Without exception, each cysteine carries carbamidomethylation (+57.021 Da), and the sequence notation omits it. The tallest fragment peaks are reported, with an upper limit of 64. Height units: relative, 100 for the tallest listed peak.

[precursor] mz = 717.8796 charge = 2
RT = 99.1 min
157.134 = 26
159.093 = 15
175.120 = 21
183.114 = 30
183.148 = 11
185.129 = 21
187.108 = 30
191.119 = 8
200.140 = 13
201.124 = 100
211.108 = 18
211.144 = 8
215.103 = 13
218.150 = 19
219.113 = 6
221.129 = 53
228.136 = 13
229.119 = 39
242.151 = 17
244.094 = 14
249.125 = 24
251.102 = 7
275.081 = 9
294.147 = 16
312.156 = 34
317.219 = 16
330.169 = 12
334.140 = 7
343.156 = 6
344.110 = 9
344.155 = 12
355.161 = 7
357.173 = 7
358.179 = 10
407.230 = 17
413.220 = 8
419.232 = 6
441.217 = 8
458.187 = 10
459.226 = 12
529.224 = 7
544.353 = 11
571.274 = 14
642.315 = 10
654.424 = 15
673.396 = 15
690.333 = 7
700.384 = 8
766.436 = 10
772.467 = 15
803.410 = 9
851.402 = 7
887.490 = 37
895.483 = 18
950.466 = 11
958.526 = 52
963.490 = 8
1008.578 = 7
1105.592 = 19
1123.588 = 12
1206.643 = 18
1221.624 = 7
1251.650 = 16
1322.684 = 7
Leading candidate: EVTFADVENIVAK (99%)
Bond coverage: 9 of 12 | Observed mass: 1433.745 Da
Assignments: y2-H2O = 200.140, a2 = 201.124, b2-H2O = 211.108, y2 = 218.150, b2 = 229.119, b3-H2O = 312.156, y3 = 317.219, b3 = 330.169, int. FAD = 334.140, int. VTFA = 419.232, int. DVEN = 458.187, b4-H2O = 459.226, y5 = 544.353, y6 = 673.396, y7 = 772.467, y8 = 887.490, y9 = 958.526, y10 = 1105.592, y11 = 1206.643
Likely co-fragmented peptide: LAGADIETYLLEK [z=2] - b2 = 185.129, b3 = 242.151, y6 = 766.436, y7 = 895.483, y9 = 1123.588, y11 = 1251.650, y12 = 1322.684

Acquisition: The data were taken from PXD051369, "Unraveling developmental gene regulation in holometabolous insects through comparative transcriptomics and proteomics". The origin of the sample is Bombyx mori. The sample: material: whole animal; time: pupa, day 3 post-pupation; stage: pupa. Enzyme: trypsin. Measured on Orbitrap Exploris 480 (HCD).